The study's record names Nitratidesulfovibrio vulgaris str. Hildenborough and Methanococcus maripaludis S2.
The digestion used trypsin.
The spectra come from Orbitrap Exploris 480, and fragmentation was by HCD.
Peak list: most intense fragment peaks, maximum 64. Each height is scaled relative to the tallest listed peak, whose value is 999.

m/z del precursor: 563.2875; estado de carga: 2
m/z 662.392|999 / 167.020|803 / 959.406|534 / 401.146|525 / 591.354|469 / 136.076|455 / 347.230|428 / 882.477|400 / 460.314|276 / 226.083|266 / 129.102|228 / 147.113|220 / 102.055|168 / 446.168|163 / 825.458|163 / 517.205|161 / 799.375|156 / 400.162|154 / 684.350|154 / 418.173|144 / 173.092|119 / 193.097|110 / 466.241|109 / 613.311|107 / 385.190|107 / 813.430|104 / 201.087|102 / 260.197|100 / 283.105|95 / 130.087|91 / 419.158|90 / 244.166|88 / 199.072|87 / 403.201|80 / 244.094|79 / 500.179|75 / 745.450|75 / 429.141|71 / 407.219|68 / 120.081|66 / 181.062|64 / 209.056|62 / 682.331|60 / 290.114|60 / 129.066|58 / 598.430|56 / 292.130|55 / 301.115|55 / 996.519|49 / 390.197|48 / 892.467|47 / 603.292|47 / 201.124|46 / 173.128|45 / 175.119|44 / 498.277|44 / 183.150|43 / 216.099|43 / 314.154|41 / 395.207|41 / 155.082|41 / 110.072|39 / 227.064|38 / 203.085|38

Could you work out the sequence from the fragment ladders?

The precursor sits at m/z 563.2875 with charge 2+, so the neutral mass is 1124.560 Da.

Beginning at water plus a proton (19.018), read the y ions from the C-terminus:
y1 147.113: +128.095 = K
y2 260.197: +113.084 = L/I
y3 347.230: +87.033 = S
y4 460.314: +113.084 = L/I
y5 591.354: +131.040 = M
y6 662.392: +71.038 = A
y7 825.458: +163.066 = Y
y8 882.477: +57.019 = G
y9 996.519: +114.042 = N
From: last y ion; to: whole peptide (MH+); difference: 129.05 = E

The b series goes from the N-terminus, and its starting value is a proton (1.007):
b2 244.094: +243.087 = maybe D + Q, or E + N, or G + W; order not shown
b3 301.115: +57.021 = G

Spectrum assigned to ENGYAMISIK (calc. 1124.554 Da). Telling L from I takes more than these masses.

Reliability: secure
Fragment annotation: 147.113 is y1; 260.197 is y2; 347.230 is y3; 460.314 is y4; 591.354 is y5; 662.392 is y6; 825.458 is y7; 882.477 is y8; 996.519 is y9; 244.094 is b2; 301.115 is b3; 129.102 is y1-H2O; 130.087 is y1-NH3; 226.083 is b2-H2O; 227.064 is b2-NH3; 283.105 is b3-H2O; 446.168 is b4-H2O; 517.205 is b5-H2O; 102.055 is a1; 216.099 is a2; 173.128 is IS-CO internal; 201.124 is IS internal; 203.085 is AM internal; 292.130 is GYA internal; 403.201 is AMIS internal; 136.076 is imm. Y